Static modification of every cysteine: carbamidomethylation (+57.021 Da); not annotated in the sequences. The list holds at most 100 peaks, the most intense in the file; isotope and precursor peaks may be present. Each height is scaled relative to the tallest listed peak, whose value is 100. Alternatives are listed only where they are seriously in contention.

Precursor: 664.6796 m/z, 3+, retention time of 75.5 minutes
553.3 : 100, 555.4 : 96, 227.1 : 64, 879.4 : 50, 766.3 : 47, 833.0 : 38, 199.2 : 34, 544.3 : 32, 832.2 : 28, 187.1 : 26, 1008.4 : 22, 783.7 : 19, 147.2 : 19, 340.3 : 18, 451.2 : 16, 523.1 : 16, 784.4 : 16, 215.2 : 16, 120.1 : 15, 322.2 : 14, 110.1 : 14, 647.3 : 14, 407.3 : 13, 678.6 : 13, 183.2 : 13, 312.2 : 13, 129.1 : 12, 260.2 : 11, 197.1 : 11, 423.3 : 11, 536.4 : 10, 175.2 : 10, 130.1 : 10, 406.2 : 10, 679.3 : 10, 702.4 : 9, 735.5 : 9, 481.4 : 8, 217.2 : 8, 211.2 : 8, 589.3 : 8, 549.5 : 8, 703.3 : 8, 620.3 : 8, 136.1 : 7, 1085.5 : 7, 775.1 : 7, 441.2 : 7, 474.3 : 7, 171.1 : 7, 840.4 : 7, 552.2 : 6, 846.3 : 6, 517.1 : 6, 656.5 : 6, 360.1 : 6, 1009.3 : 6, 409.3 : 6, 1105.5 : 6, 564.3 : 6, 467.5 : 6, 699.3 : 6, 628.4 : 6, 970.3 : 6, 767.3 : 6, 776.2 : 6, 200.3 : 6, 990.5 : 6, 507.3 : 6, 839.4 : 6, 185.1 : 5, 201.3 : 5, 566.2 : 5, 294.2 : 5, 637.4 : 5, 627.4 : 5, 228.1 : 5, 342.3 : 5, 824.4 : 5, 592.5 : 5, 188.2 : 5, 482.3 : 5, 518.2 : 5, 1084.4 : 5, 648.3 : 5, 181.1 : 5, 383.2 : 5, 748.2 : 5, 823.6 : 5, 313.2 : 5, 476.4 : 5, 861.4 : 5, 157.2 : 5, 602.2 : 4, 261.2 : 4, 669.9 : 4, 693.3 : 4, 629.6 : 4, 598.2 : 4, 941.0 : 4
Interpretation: ESLPPLTAVNMHLDEVAR
Assignment confidence: 99%
Mods: none; Monoisotopic mass: 1991.0146 Da; Intensity explained: 27%; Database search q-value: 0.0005
Annotated peaks:
110.1	immonium H
175.2	y1
199.2	b2-H2O
217.2	b2
312.2	b3-H2O
474.3	y4
555.4	y15 3+
589.3	y5
592.5	y10 2+
637.4	b6
678.6	y12 2+
702.4	y6
783.7	y14 2+
824.4	b15 2+
832.2	y15 2+
839.4	y7
879.4	y16-H2O 2+
970.3	y8
1084.4	y9

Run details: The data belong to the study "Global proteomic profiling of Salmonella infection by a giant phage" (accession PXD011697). Biological source: Salmonella phage SPN3US. Sample details: material: cells; medium: M9CA medium with glucose. Protease: trypsin. Data acquired on Orbitrap Fusion Lumos. Expect fragment mass errors of up to 0.5 m/z.